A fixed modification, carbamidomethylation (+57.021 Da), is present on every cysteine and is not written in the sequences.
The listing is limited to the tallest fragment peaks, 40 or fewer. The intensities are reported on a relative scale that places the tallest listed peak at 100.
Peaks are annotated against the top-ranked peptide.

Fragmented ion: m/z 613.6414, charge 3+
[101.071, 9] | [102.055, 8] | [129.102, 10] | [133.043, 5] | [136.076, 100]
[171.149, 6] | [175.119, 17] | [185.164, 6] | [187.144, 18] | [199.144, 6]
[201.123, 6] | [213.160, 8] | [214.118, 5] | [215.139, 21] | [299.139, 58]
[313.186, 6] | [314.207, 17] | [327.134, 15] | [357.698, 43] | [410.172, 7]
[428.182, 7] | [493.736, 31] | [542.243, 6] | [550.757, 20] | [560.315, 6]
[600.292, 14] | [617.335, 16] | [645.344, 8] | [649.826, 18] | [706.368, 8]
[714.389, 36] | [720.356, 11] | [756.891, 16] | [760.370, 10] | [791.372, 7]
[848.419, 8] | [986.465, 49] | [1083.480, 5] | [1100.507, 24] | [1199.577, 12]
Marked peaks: y1 +R 175.119, y5 645.344, y6 +D 760.370, y8 +PE 986.465, y8^2 493.736, y9 +N 1100.507, y9^2 550.757, y10 +V 1199.577, y10^2 600.292, y11^2 +V 649.826, y12^2 +I 706.368, y13^2 +T 756.891, b2 +YY 327.134, b3 +T 428.182, y9-NH3 1083.480, y9-NH3^2 542.243, b3-H2O 410.172, a2 299.139, int. VV-CO 171.149, int. IV-CO 185.164, int. TI-CO 187.144, int. VV 199.144, int. IV 213.160, int. VN 214.118, int. TI 215.139, int. VVN 313.186, int. TIV 314.207, Imm-E 102.055, Imm-Y 136.076
Match: YYTIVVNPEDNNNKR (prob. 99%)
Formula: C80H123N23O27; Intensity explained: 77%; Bonds covered: 9 of 14; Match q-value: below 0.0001; Measured neutral mass: 1837.902 Da; Stretches of unproven order: P8-E9, N11-K14

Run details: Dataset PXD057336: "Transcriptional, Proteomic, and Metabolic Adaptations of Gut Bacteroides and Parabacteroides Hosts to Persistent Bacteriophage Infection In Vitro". Digestion: trypsin. How were the spectra acquired? On Orbitrap Exploris 480, using HCD.